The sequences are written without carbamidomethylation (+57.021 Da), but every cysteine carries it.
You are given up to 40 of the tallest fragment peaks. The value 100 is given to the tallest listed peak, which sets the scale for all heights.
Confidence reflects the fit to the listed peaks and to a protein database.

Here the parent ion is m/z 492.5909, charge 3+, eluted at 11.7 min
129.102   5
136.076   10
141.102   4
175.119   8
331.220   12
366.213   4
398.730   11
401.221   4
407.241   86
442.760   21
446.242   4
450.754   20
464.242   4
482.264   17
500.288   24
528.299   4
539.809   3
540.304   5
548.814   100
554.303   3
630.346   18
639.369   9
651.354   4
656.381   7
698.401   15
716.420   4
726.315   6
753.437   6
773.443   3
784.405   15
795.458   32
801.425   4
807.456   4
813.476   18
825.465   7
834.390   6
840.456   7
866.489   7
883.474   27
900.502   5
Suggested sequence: DTYPVVSSQRPAR [secure, 99%]
Modified residues: none
Monoisotopic mass: 1474.7528 Da
Precursor error: -1.3 ppm
Matched intensity: 45%
Order not shown by the fragments: D1-T2, S7-A12
Peak assignments:
y1+ +R 175.119
y7+ 801.425
y7++ 401.221
y8+ +V 900.502
y8++ 450.754
y9++ +V 500.288
y10++ +P 548.814
y10+++ 366.213
y11++ +Y 630.346
y7-NH3+ 784.405
y8-NH3+ 883.474
y10-H2O++ 539.809
y10-NH3++ 540.304
Y immonium 136.076

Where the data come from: The analysed material came from Polytomella sp. SAG 198.80. Experimental condition: strain: SAG 198.80; material: cells; medium: HBP medium with butyrate (1 gC/L); time: exponential growth phase. Proteolysis was carried out with trypsin. The instrument was Q Exactive HF.